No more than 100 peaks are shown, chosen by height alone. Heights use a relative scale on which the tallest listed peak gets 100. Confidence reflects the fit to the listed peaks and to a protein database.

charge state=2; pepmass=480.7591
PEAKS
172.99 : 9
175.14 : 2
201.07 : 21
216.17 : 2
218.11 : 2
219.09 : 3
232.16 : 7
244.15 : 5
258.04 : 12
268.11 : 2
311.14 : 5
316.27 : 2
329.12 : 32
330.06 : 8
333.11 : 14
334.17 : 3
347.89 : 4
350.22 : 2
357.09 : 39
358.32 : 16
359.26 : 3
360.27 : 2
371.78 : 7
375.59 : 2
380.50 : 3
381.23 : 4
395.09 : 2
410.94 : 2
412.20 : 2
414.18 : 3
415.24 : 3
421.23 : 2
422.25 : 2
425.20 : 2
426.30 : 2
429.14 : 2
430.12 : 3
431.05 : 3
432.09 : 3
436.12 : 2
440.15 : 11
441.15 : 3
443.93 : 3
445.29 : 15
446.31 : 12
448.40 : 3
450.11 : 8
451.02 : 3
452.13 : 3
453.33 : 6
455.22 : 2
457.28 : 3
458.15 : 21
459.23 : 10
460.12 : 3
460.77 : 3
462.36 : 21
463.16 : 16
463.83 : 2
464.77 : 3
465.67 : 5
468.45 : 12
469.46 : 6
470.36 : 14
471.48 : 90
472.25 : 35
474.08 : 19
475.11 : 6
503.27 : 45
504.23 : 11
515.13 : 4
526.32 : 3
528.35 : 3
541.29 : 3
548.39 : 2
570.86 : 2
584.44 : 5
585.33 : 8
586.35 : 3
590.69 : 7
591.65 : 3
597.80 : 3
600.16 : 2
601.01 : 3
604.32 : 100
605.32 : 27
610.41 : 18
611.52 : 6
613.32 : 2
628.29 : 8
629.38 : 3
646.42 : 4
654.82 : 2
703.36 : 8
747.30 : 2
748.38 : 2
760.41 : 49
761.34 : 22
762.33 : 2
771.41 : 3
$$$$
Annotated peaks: 175.14 y(1) +R, 232.16 y(2) +G, 333.11 y(3) +T, 503.27 y(5) +GL, 604.32 y(6) +T, 703.36 y(7) +V, 760.41 y(8) +G, 445.29 y(9)++ +E, 201.07 b(2) +AE, 258.04 b(3) +G, 357.09 b(4) +V, 458.15 b(5) +T, 515.13 b(6) +G, 628.29 b(7) +L, 440.15 b(5)-H2O, 172.99 a(2), 329.12 a(4), 471.48 parent-H2O++, 441.15 b(5)-H2O M+1, 504.23 y(5) M+1, 605.32 y(6) M+1, 629.38 b(7) M+1, 761.34 y(8) M+1
Sequence: AEGVTGLTGR (prob. 99%)
Mods: none
Molecular formula: C39H69N13O15
Precursor mass error: +0.0 ppm
Intensity explained: 58%
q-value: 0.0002
Protein: G8 domain-containing protein (CHLRE_06g279700v5, A0A2K3DPJ3)

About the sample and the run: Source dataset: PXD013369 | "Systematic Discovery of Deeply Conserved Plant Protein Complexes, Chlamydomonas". Origin (species): Chlamydomonas reinhardtii. The digest was prepared with trypsin. Fragment masses are of low resolution, good to about 0.5 m/z.